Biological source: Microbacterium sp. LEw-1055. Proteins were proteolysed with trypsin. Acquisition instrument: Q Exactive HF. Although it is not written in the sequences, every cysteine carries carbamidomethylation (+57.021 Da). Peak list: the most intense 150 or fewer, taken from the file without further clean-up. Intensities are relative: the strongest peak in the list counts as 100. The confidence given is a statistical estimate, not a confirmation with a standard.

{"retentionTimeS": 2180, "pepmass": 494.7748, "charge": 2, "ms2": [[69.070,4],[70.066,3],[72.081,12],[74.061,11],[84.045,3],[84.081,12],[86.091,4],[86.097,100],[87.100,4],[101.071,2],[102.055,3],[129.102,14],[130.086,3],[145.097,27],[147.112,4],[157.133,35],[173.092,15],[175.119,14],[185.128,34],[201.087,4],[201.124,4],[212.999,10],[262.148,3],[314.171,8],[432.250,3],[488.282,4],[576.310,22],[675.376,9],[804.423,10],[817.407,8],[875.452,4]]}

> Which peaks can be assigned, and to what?
y1	175.12
y2	262.15
y4	432.25
y6	576.31
y7	675.38
y8	804.42
y9	875.45
b2	185.13
b3	314.17
a2	157.13
int(AE-CO)	173.09
int(AE)	201.09
int(LS)	201.12
V immonium	72.08
E-H2O immonium	84.05
L/I immonium	86.10
E immonium	102.06
L/I immonium iso1	87.10

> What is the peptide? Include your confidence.
IAEVGSGLSR
Probability: 99%

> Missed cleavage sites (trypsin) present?
It has none.

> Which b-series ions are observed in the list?
b2 and b3.